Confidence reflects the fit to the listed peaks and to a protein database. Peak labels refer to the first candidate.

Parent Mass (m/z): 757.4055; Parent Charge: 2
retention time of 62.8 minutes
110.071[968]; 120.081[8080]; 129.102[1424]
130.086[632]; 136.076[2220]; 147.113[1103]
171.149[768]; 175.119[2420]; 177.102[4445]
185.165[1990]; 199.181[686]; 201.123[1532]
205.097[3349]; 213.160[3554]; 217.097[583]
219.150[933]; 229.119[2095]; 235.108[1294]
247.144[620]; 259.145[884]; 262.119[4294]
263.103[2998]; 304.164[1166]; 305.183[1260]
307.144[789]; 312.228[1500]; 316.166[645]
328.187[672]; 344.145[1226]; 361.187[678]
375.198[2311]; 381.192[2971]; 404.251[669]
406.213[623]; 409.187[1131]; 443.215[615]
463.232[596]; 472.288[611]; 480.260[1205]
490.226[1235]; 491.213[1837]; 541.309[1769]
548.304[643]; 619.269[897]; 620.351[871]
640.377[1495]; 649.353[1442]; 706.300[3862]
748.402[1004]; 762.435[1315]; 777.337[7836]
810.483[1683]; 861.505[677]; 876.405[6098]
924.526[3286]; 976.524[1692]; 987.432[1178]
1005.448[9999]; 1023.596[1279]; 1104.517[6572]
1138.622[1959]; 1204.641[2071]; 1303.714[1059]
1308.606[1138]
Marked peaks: y1+ = 147.113 | y3+ = 305.183 | y4+ = 404.251 | y5+ = 541.309 | y6+ = 640.377 | y8+ = 810.483 | y9+ = 924.526 | y10+ = 1023.596 | y11+ = 1138.622 | b2+ = 263.103 | b4+ = 491.213 | y1-H2O+ = 129.102 | y1-NH3+ = 130.086 | y2-NH3+ = 201.123 | a2+ = 235.108 | p-H2O++ = 748.402 | int. IDV = 328.187 | int. DID = 344.145 | int. DIDV = 443.215 | Imm-H = 110.071 | Imm-F = 120.081
Candidate peptides:
1. FDIDVNGIVHVSAK: 0.99
Elemental formula: C68H108N18O21; Monoisotopic mass: 1512.7936 Da; Precursor error: +1.9 ppm; Explained intensity: 29%; Backbone bonds with an ion: 10 of 13; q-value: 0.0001; Source protein: Chaperone protein DnaK (dnaK, A0A857DFR9); Protein positions: 447-460; Organism: Dehalobacter restrictus; Precursor neutral mass: 1512.796 Da; Order not shown by the fragments: F1-D2, G7-I8, S12-A13
Looks chimeric with: GFGFVEVASEDAER (2+), giving y1+ = 175.119 | b2+ = 205.097 | b3+ = 262.119 | y2+ = 304.164 | y3+ = 375.198 | b4+ = 409.187 | y4+ = 490.226 | y5+ = 619.269 | y6+ = 706.300 | y7+ = 777.337 | y8+ = 876.405 | y9+ = 1005.448 | y10+ = 1104.517 | y12+ = 1308.606

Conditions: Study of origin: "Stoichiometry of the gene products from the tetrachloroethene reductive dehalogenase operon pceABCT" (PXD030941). The biological material was derived from Dehalobacter restrictus. Proteolysis was carried out with trypsin. Fragmentation by HCD; spectra measured on Orbitrap Exploris 480.